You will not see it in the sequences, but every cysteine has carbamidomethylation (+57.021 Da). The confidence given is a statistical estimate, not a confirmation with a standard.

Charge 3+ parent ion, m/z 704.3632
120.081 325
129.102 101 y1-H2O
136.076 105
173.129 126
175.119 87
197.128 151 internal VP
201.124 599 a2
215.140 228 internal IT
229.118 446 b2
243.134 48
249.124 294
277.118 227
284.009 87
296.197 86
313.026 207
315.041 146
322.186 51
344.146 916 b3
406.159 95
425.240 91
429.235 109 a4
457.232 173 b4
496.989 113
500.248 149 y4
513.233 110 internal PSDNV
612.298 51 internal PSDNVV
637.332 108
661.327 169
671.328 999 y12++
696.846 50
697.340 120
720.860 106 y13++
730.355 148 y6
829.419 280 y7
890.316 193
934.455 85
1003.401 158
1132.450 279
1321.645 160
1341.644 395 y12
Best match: DLDIITVPSDNVVMVHESK
Probability correct: 0.90
Modifications: none | Mass error: +2.9 ppm | Intensity explained: 59% | Bond coverage: 8 of 18 | Protein match: Kinesin-like protein KIF2B (KIF2B, Q8N4N8) | Residues: 232-250 | Protein's organism: Homo sapiens | Measured neutral mass: 2110.068 Da

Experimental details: Sample source (organism): Homo sapiens. Proteolytic enzyme: trypsin. Fragmentation type: HCD.